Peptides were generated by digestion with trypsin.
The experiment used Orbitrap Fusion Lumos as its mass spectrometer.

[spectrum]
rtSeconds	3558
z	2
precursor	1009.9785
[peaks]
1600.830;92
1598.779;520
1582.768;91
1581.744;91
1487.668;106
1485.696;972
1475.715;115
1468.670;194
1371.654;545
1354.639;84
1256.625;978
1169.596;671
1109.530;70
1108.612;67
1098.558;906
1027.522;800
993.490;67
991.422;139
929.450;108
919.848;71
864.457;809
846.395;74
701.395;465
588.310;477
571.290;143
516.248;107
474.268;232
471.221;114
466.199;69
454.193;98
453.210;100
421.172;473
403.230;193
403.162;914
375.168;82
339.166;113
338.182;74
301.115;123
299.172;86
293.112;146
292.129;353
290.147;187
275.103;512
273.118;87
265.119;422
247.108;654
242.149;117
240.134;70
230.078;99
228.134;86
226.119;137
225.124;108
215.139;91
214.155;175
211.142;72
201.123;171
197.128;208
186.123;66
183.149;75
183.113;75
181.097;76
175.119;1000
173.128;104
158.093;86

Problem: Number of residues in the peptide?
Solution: Length: 17 residues.

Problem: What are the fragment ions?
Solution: y1-NH3 158.093, y1 175.119, int(QL-CO) 214.155, int(LN) 228.134, int(ND) 230.078, int(QL) 242.149, a2 265.119, y2-NH3 273.118, b2-H2O 275.103, y2 290.147, int(YQ) 292.129, b2 293.112, int(LNA) 299.172, b3-H2O 403.162, y3 403.230, b3 421.172, int(QLND) 471.221, y4 474.268, b4-H2O 516.248, y5 588.310, y6 701.395, y7 864.457, y8 1027.522, y9 1098.558, y10 1169.596, y11 1256.625, y12-NH3 1354.639, y12 1371.654, y13-NH3 1468.670, y13 1485.696, y14-NH3 1581.744, y14 1598.779

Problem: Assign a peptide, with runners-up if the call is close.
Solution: {"EYQLNDSAAYYLNALDR": "99%"}

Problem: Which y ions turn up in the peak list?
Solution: y1, y2, y3, y4, y5, y6, y7, y8, y9, y10, y11, y12, y13 and y14.

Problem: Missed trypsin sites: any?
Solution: Count: 0.

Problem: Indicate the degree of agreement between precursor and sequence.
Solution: The calculated m/z is 1009.9763, so the error is +2.1 ppm.

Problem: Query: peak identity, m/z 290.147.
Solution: m/z 290.147: y2, the last 2 residues (DR), charge 1+.